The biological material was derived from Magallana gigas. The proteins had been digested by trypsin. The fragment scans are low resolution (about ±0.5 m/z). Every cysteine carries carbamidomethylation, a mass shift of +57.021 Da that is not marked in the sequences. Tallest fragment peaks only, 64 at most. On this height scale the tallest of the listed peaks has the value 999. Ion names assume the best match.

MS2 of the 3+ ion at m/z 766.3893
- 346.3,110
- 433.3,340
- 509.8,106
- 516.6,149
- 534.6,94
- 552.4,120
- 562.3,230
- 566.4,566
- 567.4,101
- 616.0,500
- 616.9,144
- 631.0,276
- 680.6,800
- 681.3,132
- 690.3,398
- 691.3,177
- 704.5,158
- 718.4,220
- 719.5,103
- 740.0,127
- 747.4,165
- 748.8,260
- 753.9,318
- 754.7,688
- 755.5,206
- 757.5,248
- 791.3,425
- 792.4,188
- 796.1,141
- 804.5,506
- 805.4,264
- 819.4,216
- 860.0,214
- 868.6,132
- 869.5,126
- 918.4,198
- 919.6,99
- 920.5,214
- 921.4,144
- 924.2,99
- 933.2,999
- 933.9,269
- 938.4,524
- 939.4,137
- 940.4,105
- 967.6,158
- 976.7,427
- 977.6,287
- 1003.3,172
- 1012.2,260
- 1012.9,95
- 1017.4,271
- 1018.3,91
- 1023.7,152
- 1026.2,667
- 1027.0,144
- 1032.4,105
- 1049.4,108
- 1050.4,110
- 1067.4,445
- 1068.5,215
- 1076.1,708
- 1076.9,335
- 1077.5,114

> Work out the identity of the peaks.
433.3 = y4+, 562.3 = y5+, 690.3 = y6+, 791.3 = y7+, 938.4 = y8+, 1067.4 = y9+, 747.4 = y13++, 1026.2 = y18++, 566.4 = b10++, 616.0 = b11++, 680.6 = b12++, 753.9 = b13++, 868.6 = b15++, 933.2 = b16++, 976.7 = b17++, 1012.2 = b18++, 1049.4 = y9-H2O+, 1050.4 = y9-NH3+, 967.6 = b17-H2O++, 346.3 = y3+ or b6++, 804.5 = b7+ or b14++, 792.4 = y7+ isotope, 939.4 = y8+ isotope, 1068.5 = y9+ isotope

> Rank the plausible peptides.
FVSSNRLPMVVEFTQESAQK, 0.99

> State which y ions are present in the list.
y4, y5, y6, y7, y8, y9, y13 and y18.

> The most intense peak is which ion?
For m/z 933.2, the assignment is b16++: the first 16 residues (FVSSNRLPMVVEFTQE), charge 2+.